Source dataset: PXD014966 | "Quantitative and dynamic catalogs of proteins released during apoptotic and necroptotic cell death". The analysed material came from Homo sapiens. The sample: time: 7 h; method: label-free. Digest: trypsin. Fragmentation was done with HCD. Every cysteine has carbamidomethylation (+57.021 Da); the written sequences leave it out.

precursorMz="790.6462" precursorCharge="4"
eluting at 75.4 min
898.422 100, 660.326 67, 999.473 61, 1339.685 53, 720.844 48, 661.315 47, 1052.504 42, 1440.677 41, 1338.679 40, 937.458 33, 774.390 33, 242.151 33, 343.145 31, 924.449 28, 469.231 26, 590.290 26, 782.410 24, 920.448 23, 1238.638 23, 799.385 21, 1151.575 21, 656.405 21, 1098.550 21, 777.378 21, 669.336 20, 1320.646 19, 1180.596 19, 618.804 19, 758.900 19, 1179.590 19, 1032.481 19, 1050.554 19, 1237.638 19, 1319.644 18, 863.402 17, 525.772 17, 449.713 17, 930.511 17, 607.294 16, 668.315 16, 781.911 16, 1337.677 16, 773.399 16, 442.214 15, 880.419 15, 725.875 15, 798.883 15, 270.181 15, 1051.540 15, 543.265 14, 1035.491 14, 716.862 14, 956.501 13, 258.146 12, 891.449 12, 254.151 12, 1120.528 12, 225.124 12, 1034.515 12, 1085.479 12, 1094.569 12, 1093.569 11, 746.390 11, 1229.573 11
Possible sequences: {"ALSDHHIYLEGTLLK[Formyl]PNMVTPGHACTQK": 0.90}
Error: -2.7 ppm | Protein: Fructose-bisphosphate aldolase A (ALDOA, P04075) | Position in protein: 216-243 | Neutral mass: 3158.556 Da | Stretches of unproven order: A1-H6, P16-N17, P21-H23, A24-K28
Annotated peaks:
y5: 607.294
y8: 898.422
y8++: 449.713
y9: 999.473
y10: 1098.550
y11: 1229.573
y13: 1440.677
y13++: 720.844
y14++: 798.883
b6: 661.315
b7: 774.390
b8: 937.458
b8++: 469.231
b9: 1050.554
b9++: 525.772
b10: 1179.590
b10++: 590.290
b11++: 618.804
b12++: 669.336
b13++: 725.875
b14++: 782.410
y2-NH3: 258.146
y8-H2O: 880.419
b3-H2O: 254.151
b12-H2O: 1319.644
b12-H2O++: 660.326
b13-H2O++: 716.862
b14-H2O++: 773.399
internal LK[Formyl]: 270.181
internal PNM: 343.145
internal PNMV: 442.214
internal PNMVT: 543.265
y14++ iso1: 799.385
b10 iso1: 1180.596
b12-H2O iso1: 1320.646